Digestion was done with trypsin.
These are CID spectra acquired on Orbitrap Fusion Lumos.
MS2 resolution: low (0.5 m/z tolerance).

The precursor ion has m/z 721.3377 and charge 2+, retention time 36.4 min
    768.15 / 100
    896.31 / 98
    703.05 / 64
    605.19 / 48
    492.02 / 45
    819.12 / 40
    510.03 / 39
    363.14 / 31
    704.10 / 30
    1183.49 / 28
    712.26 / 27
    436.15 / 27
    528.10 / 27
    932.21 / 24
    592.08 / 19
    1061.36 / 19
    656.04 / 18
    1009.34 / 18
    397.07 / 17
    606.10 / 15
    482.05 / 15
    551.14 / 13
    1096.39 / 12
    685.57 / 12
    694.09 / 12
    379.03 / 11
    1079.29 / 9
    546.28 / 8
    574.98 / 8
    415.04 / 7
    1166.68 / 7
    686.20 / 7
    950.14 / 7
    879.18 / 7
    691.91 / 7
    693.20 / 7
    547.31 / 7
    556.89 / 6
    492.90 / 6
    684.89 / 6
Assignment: EESSLQYLESEK
Confidence in the match: confident, 99%
Competing matches: none close
PTMs: none; Molecular formula: C61H96N14O26; Calculated monoisotopic mass: 1440.6620 Da; Precursor error: -0.8 ppm; Explained intensity: 60%; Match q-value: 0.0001
Fragment assignments:
    768.15 / 100 y6
    896.31 / 98 y7
    703.05 / 64 ?
    605.19 / 48 y5
    492.02 / 45 y4
    819.12 / 40 ?
    510.03 / 39 ?
    363.14 / 31 y3
    704.10 / 30 ?
    1183.49 / 28 y10
    712.26 / 27 p-H2O²⁺
    436.15 / 27 ?
    528.10 / 27 b5-H2O
    932.21 / 24 b8-H2O
    592.08 / 19 y10²⁺
    1061.36 / 19 b9-H2O
    656.04 / 18 ?
    1009.34 / 18 y8
    397.07 / 17 ?
    606.10 / 15 y5 isotope
    482.05 / 15 ?
    551.14 / 13 ?
    1096.39 / 12 y9
    685.57 / 12 ?
    694.09 / 12 ?
    379.03 / 11 ?
    1079.29 / 9 b9
    546.28 / 8 b5
    574.98 / 8 ?
    415.04 / 7 b4-H2O
    1166.68 / 7 ?
    686.20 / 7 ?
    950.14 / 7 ?
    879.18 / 7 y7-NH3
    691.91 / 7 ?
    693.20 / 7 ?
    547.31 / 7 ?
    556.89 / 6 ?
    492.90 / 6 y4 isotope
    684.89 / 6 ?